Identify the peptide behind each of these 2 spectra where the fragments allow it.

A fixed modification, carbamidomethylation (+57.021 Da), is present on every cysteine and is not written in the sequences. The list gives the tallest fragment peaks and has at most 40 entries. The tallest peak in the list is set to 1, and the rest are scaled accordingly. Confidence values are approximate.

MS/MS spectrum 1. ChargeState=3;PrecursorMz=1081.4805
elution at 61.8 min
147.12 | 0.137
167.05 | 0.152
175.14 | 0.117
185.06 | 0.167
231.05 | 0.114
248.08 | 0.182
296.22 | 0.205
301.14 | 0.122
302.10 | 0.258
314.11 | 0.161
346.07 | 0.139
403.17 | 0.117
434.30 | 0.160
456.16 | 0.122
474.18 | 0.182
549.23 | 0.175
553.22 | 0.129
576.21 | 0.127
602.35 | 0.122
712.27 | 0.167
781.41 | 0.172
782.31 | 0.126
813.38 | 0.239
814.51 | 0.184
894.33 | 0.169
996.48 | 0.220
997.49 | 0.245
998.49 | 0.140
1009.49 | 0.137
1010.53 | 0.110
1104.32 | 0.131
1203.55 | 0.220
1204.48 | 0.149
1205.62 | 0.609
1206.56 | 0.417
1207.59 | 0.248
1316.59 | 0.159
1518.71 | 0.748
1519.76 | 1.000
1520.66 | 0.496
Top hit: NGEESKDDDNVFSSSLPSEPVDISTAMSER
Estimated probability: 0.90
Mass error: -0.2 ppm | Intensity explained: 37% | Bonds covered: 8 of 29 | Residues the ladder does not order: N1-E3, E4-N10, F12-L16, P17-E19, P20-V21, D22-I23, S24-E29
Assignments: y1 at 175.14; b3 at 301.14; y5-17 at 576.21; b11(2+) at 602.35; y7 at 781.41; y9 at 1009.49; y9+i at 1010.53; b10 at 1104.32; b11 at 1203.55; b11+i at 1204.48; y11 at 1205.62; y11+i at 1206.56; b25-18(2+) or y12-18 at 1316.59; y14 at 1518.71

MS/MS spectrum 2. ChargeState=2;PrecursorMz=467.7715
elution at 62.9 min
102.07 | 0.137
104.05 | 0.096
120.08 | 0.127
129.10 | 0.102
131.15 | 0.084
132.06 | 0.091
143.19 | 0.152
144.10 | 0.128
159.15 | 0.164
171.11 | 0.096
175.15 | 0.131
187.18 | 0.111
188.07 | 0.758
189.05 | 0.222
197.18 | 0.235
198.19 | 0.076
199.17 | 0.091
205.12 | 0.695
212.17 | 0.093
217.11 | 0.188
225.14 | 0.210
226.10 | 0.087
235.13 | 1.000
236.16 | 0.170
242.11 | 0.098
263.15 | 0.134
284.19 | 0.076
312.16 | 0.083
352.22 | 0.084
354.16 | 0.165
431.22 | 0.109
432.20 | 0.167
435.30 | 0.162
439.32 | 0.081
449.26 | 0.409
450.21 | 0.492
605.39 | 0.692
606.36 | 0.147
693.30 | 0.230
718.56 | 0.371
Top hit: DTLGLFLR
Estimated probability: 0.75
Assignments: imm. F at 120.08; y1 at 175.15; b2-18 at 199.17; b2 at 217.11; b3-18 at 312.16; y3 at 435.30; y5 at 605.39; y5+i at 606.36; y6 at 718.56

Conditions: organism=Mus musculus. The study maps the nuclear interactome of the circadian transcription factor BMAL1 in mouse embryonic stem cells. Anti-FLAG immunoprecipitations from nuclear extracts of FLAG-BMAL1 expressing cells are compared with control immunoprecipitations from parental JM8 cells, in duplicate. The enzyme used for digestion was trypsin. Fragmentation by HCD; spectra measured on LTQ Orbitrap. Expect fragment mass errors of up to 0.5 m/z.